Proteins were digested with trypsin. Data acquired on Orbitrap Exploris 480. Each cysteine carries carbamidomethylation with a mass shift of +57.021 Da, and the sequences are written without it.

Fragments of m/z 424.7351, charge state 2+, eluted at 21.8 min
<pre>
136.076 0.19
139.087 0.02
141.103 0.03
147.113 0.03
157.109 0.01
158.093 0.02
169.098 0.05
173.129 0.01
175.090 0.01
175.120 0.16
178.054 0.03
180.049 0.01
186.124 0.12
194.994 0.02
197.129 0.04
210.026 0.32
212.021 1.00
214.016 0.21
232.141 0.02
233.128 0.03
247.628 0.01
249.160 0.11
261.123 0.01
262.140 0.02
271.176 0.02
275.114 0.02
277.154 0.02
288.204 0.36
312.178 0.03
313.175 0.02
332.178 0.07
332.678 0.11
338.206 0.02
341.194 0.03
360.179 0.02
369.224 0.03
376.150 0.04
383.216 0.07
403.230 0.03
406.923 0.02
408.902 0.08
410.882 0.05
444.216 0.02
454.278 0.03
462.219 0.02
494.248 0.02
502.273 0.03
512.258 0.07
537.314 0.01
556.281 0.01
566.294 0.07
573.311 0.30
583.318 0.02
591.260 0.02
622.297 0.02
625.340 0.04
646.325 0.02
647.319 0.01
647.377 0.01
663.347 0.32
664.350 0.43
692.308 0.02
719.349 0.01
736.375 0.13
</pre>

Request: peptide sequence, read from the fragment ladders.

Since the precursor at m/z 424.7351 has charge 2+, its neutral mass is 847.456 Da.

Series: y; read from: C-terminus; start: water plus a proton (19.018):
y1 175.120: +156.102 = R
y2 288.204: +113.084 = L/I
y3 403.230: +115.026 = D
y4 566.294: +163.064 = Y
y5 663.347: +97.053 = P
Last y ion to whole peptide (MH+): 185.12 = a gap that fits G + K (order open)

Combined: <185.12>PYDLR. These steps give only the mass of each gap. Each L may be isoleucine.

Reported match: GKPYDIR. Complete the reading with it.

185.12: GK, 185.116 by calculation
Total: 847.455 Da calculated, 847.456 Da from the precursor.

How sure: confident
Ions assigned: [(175.120, "y1"), (288.204, "y2"), (403.230, "y3"), (566.294, "y4"), (663.347, "y5"), (332.178, "y5²⁺"), (186.124, "b2"), (157.109, "y1-H2O"), (158.093, "y1-NH3"), (271.176, "y2-NH3"), (646.325, "y5-NH3"), (169.098, "b2-NH3"), (376.150, "int PYD"), (136.076, "imm Y")]